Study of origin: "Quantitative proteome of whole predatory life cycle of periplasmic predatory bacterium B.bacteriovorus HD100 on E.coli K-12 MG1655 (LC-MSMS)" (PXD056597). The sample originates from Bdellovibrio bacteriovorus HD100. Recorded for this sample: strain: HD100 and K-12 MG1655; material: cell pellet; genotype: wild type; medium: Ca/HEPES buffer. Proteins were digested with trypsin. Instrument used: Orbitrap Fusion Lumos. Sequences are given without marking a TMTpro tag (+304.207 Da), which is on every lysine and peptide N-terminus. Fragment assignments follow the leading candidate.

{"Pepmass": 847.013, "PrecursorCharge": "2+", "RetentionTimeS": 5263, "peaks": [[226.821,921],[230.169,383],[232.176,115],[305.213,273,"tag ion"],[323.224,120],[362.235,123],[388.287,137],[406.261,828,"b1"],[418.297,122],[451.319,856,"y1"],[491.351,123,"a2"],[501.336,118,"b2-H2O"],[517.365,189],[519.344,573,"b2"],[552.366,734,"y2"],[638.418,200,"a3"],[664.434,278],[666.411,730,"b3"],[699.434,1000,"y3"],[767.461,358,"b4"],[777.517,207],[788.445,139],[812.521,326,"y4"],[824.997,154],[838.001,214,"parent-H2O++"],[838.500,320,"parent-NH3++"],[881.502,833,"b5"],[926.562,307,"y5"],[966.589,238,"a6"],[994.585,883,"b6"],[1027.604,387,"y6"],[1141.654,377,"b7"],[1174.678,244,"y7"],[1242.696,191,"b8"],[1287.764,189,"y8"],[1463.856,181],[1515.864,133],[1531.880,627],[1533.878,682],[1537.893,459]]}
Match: TLFTNIFTK [0.99]
Modified residues: only the fixed ones
Chemical formula: C68[13C]14H131N13[15N]4O20
Monoisotopic mass: 1692.0107 Da
Backbone bonds with an ion: 8 of 8
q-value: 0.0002
Source protein: Probable chemoreceptor glutamine deamidase CheD (cheD, A0A162H134)
Location: 186-194
Protein's organism: Bdellovibrio bacteriovorus
Measured neutral mass: 1692.011 Da
Residues the ladder does not order: none